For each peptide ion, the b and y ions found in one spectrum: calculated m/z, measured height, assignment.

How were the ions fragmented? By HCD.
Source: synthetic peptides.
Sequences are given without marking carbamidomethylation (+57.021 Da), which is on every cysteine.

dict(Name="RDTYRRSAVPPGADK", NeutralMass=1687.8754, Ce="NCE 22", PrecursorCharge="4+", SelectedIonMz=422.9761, m_z=[147.113,473.256,476.588,514.931], y=[12,25,25,100], annotation=["y1","y13(3+)","b13(3+)","b14(3+)"])

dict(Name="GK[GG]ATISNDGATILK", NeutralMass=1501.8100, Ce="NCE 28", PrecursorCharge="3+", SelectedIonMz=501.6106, m_z=[147.113,187.144,260.197,293.171,300.167,336.687,359.211,371.204,373.281,416.232,472.251,474.329,545.366,585.336,602.387,672.367,717.414,786.410,831.457,918.489], y=[37,9,28,5,17,6,7,20,14,8,49,43,23,57,100,23,96,7,50,41], annotation=["y1","y3(2+)","y2","b5(2+)","b2","b6(2+)","y7(2+)","b3","y3","y8(2+)","b4","y4","y5","b5","y6","b6","y7","b7","y8","y9"])

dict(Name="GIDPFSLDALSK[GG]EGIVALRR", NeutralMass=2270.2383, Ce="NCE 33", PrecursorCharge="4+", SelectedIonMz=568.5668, m_z=[171.113,175.119,286.140,385.903,392.761,414.914,452.609,457.283,476.288,514.630,552.325,578.352,581.336,621.867,630.358,662.709,678.410,701.052,713.928,771.442,784.515,827.984,871.500,945.034], y=[24,3,12,1,5,5,1,7,2,3,3,7,3,32,4,30,15,6,32,59,2,35,100,46], annotation=["b2","y1","b3","y9(3+)","y7(2+)","y10(3+)","y11(3+)","y8(2+)","y12(3+)","y13(3+)","y14(3+)","y9(2+)","y15(3+)","y10(2+)","y16(3+)","y17(3+)","y11(2+)","y18(3+)","y12(2+)","y13(2+)","y7","y14(2+)","y15(2+)","y16(2+)"])

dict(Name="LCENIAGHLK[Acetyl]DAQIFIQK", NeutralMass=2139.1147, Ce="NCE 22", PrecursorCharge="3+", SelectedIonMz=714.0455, m_z=[147.113,274.122,275.171,403.165,517.208,535.324,589.803,623.364,630.292,647.316,682.835,691.893,720.404,746.864,755.922,803.406,812.464,869.486,876.941,895.409,934.007,962.531,997.512,1014.023], y=[5,28,2,5,2,2,5,2,2,1,2,2,18,2,29,7,7,24,3,2,100,7,2,20], annotation=["y1","b2","y2","b3","b4","y4","b10(2+)","y10(2+)","b5","b11(2+)","b12(2+)","y11(2+)","y12(2+)","b13(2+)","y13(2+)","b14(2+)","y14(2+)","y15(2+)","b15(2+)","b8","y16(2+)","y8","b17(2+)","y17(2+)"])

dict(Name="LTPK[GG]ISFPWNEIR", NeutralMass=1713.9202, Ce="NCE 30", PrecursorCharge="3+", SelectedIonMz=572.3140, m_z=[175.119,215.139,288.203,407.714,417.246,481.248,531.289,554.330,702.375,717.368,750.902,754.446,801.425,814.421,901.514,961.489,1048.521,1161.605], y=[5,32,12,69,7,3,40,2,4,26,100,1,2,45,2,4,10,9], annotation=["y1","b2","y2","y6(2+)","y3","y7(2+)","y4","b4","y10(2+)","y5","y11(2+)","b6","y12(2+)","y6","b7","y7","y8","y9"])

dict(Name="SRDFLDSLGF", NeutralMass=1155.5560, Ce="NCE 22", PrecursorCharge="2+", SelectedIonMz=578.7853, m_z=[166.086,223.108,336.192,411.193,423.224,467.735,496.246,506.236,538.251,619.320,651.335,734.347,821.379,934.463,991.484], y=[40,78,7,5,6,9,24,2,3,9,2,12,32,100,55], annotation=["y1","y2","y3","b7(2+)","y4","b8(2+)","b9(2+)","b4","y5","b5","y6","b6","b7","b8","b9"])

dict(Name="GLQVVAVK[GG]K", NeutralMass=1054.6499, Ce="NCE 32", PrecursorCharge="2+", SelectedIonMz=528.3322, m_z=[147.113,171.113,299.171,329.716,389.251,398.240,443.279,488.319,497.308,559.356,568.345,658.425,757.493,885.552], y=[6,28,75,3,48,25,2,33,6,73,3,100,66,13], annotation=["y1","b2","b3","y5(2+)","y2","b4","y7(2+)","y3","b5","y4","b6","y5","y6","y7"])

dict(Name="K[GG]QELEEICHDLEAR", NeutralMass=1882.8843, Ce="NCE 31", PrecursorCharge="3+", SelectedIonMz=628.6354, m_z=[175.119,246.156,370.688,371.204,371.690,375.199,436.211,450.703,488.283,500.246,507.245,571.767,572.769,603.310,613.330,636.288,641.298,692.830,698.812,740.369,742.373,755.354,757.351,819.875,821.380,855.394,871.416,900.399,984.500,1013.483,1142.526,1144.530,1271.568,1384.653], y=[11,51,32,24,2,7,2,34,26,14,21,21,2,44,7,30,3,40,9,47,10,3,100,9,23,2,18,42,8,8,7,3,4,2], annotation=["y1","y2","y6(2+)","b2","b5(2+)","y3","b6(2+)","y7(2+)","y4","b3","y8(2+)","y9(2+)","b8(2+)","y5","b4","y10(2+)","b9(2+)","y11(2+)","b10(2+)","y6","b5","b11(2+)","y12(2+)","b12(2+)","y13(2+)","b13(2+)","b6","y7","b7","y8","y9","b8","y10","y11"])

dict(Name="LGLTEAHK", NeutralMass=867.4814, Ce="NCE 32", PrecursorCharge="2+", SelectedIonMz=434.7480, m_z=[147.113,171.113,284.172,293.153,349.695,355.209,378.206,484.251,585.299,698.383,755.405], y=[19,31,30,2,9,22,13,23,83,25,100], annotation=["y1","b2","y2","y5(2+)","y6(2+)","y3","y7(2+)","y4","y5","y6","y7"])

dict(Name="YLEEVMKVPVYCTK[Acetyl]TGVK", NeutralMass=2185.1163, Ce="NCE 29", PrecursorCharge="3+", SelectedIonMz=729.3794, m_z=[147.113,246.181,277.155,303.203,404.250,406.197,418.221,499.752,535.240,574.356,597.813,634.308,647.347,675.404,711.395,765.349,776.915,826.449,835.434,890.970,893.444,955.492,992.512,998.498,1012.034,1097.566,1188.633,1194.619,1293.687], y=[7,1,32,4,7,7,5,8,8,7,21,7,5,15,11,2,10,9,25,15,5,57,12,38,9,4,6,100,16], annotation=["y1","y2","b2","y3","y4","b3","y7(2+)","y8(2+)","b4","y5","y10(2+)","b5","y11(2+)","y6","y12(2+)","b6","y13(2+)","y14(2+)","y7","y15(2+)","b7","y16(2+)","b8","y8","y17(2+)","y9","b10","y10","y11"])

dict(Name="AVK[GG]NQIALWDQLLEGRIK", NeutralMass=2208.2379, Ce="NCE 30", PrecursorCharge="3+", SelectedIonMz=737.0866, m_z=[147.113,171.113,260.197,328.180,358.227,384.722,413.251,414.769,416.298,420.240,473.319,476.782,478.798,527.294,536.311,569.822,602.362,627.336,629.351,655.352,685.893,691.365,715.446,721.412,747.907,768.436,777.954,828.530,839.473,841.983,899.005,952.557,956.589,1020.073,1071.616,1138.637,1253.664,1257.695,1370.779,1441.816,1554.900], y=[9,19,4,1,5,3,38,6,3,6,35,2,11,6,11,3,47,5,25,13,22,6,80,47,4,13,35,34,20,30,100,21,28,71,39,4,3,22,11,11,3], annotation=["y1","b2","y2","b5(2+)","y6(2+)","b6(2+)","b3","y7(2+)","y3","b7(2+)","y4","b8(2+)","y8(2+)","b4","y9(2+)","b9(2+)","y5","b10(2+)","y10(2+)","b5","y11(2+)","b11(2+)","y6","y12(2+)","b12(2+)","b6","y13(2+)","y7","b7","y14(2+)","y15(2+)","b8","y8","y16(2+)","y9","b9","b10","y10","y11","y12","y13"])

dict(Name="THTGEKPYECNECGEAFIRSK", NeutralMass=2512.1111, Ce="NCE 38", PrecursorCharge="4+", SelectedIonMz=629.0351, m_z=[147.113,234.145,239.114,325.703,340.162,361.221,390.246,457.722,503.330,522.243,526.226,534.269,602.259,650.398,654.321,659.280,721.436,723.801,850.478,907.500,930.406,1043.479,1067.530], y=[11,5,100,13,17,8,18,5,47,7,16,5,6,63,8,6,88,11,17,49,4,7,17], annotation=["y1","y2","b2","y5(2+)","b3","y6(2+)","y3","b8(2+)","y4","b9(2+)","b5","y9(2+)","b10(2+)","y5","b6","b11(2+)","y6","b12(2+)","y7","y8","y15(2+)","b9","y9"])